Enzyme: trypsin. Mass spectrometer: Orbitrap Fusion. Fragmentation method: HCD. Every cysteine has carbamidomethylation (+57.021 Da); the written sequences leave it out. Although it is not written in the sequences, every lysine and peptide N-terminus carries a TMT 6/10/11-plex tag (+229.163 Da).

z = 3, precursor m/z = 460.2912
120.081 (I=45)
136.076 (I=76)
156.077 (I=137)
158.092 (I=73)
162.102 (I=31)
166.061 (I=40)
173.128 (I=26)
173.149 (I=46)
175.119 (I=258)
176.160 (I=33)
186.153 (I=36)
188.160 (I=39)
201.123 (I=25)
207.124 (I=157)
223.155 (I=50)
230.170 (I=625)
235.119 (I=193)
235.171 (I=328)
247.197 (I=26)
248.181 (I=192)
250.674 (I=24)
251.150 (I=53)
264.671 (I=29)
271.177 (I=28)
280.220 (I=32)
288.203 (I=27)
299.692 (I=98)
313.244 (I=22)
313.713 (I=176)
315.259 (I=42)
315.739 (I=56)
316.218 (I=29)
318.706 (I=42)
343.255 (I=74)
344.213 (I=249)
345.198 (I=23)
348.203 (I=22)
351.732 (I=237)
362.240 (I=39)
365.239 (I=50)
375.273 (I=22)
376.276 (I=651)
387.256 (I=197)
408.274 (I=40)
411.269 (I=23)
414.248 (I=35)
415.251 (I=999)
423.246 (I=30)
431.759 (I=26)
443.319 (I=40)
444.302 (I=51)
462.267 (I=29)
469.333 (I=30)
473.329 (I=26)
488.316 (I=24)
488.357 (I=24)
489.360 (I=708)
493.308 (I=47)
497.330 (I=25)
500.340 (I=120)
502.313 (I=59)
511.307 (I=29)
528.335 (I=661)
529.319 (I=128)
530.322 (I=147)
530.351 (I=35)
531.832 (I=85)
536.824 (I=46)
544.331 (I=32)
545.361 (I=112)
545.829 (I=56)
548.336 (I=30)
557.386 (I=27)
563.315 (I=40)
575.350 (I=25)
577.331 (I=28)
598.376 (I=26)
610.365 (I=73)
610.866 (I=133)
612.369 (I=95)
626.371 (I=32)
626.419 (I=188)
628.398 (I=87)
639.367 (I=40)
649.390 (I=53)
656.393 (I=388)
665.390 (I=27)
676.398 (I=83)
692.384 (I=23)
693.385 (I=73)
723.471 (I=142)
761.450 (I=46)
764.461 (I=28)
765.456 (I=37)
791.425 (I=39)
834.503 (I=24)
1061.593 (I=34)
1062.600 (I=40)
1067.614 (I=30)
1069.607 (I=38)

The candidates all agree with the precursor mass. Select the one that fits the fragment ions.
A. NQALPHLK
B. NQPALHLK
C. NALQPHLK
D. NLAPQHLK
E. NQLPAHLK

Option C, NALQPHLK.

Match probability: 0.99
Identified fragments: 376.28 is y1; 489.36 is y2; 626.42 is y3; 313.71 is y3(2+); 723.47 is y4; 362.24 is y4(2+); 344.21 is b1; 415.25 is b2; 528.34 is b3; 656.39 is b4; 834.50 is y5-NH3; 511.31 is b3-NH3; 639.37 is b4-NH3; 316.22 is a1; 387.26 is a2; 500.34 is a3; 628.40 is a4; 207.12 is PH-CO internal; 223.16 is HL-CO internal; 235.12 is PH internal; 251.15 is HL internal; 348.20 is PHL internal; 230.17 is cleaved tag